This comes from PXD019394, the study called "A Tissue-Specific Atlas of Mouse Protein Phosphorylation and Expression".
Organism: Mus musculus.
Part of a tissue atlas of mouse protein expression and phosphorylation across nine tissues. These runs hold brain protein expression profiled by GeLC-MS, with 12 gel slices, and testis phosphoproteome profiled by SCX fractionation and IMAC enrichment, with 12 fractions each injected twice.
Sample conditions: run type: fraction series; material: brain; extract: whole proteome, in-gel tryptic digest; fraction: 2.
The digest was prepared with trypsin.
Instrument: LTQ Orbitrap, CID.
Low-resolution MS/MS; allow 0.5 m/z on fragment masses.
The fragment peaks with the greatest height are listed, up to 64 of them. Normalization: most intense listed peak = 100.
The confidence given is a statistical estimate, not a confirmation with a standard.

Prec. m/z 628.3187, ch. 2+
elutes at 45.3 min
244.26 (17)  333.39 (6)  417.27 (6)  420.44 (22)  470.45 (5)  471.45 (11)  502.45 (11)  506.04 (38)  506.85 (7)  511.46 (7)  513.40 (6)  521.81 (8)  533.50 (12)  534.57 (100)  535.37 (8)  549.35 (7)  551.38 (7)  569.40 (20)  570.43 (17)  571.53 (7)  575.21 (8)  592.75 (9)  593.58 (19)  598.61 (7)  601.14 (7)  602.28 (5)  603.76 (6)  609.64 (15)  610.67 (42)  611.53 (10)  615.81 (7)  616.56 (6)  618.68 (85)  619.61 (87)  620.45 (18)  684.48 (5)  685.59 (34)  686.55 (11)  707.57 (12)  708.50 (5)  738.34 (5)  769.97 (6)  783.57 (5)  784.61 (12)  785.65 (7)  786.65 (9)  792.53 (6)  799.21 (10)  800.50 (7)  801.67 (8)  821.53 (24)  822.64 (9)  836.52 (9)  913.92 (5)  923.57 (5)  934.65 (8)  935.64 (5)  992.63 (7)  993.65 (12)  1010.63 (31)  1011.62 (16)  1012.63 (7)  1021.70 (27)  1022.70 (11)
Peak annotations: {"333.39": "y3", "420.44": "y4", "533.50": "y5", "620.45": "y6", "707.57": "y7", "821.53": "y8", "934.65": "y9", "1021.70": "y10", "511.46": "y10^2+", "549.35": "b5", "836.52": "b8", "923.57": "b9", "1010.63": "b10", "502.45": "y10-H2O^2+", "417.27": "b4-H2O", "992.63": "b10-H2O", "993.65": "b10-NH3", "619.61": "p-H2O^2+", "708.50": "y7 M+1", "822.64": "y8 M+1", "935.64": "y9 M+1", "1011.62": "b10 M+1", "1022.70": "y10 M+1"}
Proposed peptide: SFSLNSSISSAR - 99%
Modified residues: none
Elemental formula: C52H86N16O20
Calculated monoisotopic mass: 1254.6204 Da
Error: +1.9 ppm
Cleavages seen: 9 of 11
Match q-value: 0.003
Organism: Mus musculus
Termini: one end was not made by the enzyme
Residues whose order the peaks leave open: S1-F2, A11-R12